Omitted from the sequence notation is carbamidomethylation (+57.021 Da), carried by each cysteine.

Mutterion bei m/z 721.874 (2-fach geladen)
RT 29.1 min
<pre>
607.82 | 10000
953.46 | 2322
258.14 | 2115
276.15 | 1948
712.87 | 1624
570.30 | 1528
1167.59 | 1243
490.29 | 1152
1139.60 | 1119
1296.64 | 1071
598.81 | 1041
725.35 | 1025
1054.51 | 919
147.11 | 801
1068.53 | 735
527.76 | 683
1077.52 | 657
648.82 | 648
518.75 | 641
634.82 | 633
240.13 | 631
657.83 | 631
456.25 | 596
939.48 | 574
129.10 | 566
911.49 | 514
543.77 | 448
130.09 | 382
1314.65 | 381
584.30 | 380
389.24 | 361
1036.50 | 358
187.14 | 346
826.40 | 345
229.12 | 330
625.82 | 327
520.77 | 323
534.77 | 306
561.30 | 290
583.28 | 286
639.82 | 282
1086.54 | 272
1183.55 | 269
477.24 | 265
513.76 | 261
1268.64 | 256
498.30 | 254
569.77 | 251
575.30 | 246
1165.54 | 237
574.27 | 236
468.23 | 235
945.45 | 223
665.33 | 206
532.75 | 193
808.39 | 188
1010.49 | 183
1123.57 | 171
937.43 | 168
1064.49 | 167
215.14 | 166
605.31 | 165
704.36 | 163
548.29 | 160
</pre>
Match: LDLRDD(-18.01)KDTIEK (prob. 40%) or LDLRD(-18.01)DKDTIEK (prob. 40%)
Precursor neutral mass: 1441.733 Da
Fragment ions (top candidate): 607.82: y10^2+, 953.46: b8, 258.14: y2-H2O, 276.15: y2, 712.87: prec-H2O^2+, 1167.59: b10, 490.29: y4, 1139.60: a10, 1296.64: b11, 598.81: y10-H2O^2+, 1054.51: b9, 147.11: y1, 527.76: b9^2+, 648.82: b11^2+, 518.75: b9-H2O^2+, 129.10: y1-H2O, 130.09: y1-NH3, 584.30: b10^2+, 389.24: y3, 1036.50: b9-H2O, 187.14: int(TI-CO), 229.12: b2, 639.82: b11-H2O^2+, 477.24: b8^2+, 1268.64: a11, 498.30: b4, 575.30: b10-H2O^2+, 468.23: b8-H2O^2+, 945.45: y8, 665.33: y11^2+, 215.14: int(TI), 605.31: y5

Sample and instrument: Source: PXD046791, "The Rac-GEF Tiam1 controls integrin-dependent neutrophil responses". The sample is from Mus musculus. The study asks how the Rac-GEF Tiam1 controls neutrophil adhesion, migration and effector responses. Proteins binding nucleotide-free GST-Rac1-G15A were pulled down from fMLP-stimulated wild type and Tiam1 knockout mouse neutrophils and identified by mass spectrometry. Sample details: material: neutrophils; treatment: fMLP; bait GST-Rac1-G15A; extract: GST-Rac1-G15A pull-down, high-pH reversed-phase fractions. The digest was prepared with trypsin. The peptide ions were fragmented by HCD; the mass spectrometer was Orbitrap Fusion Lumos.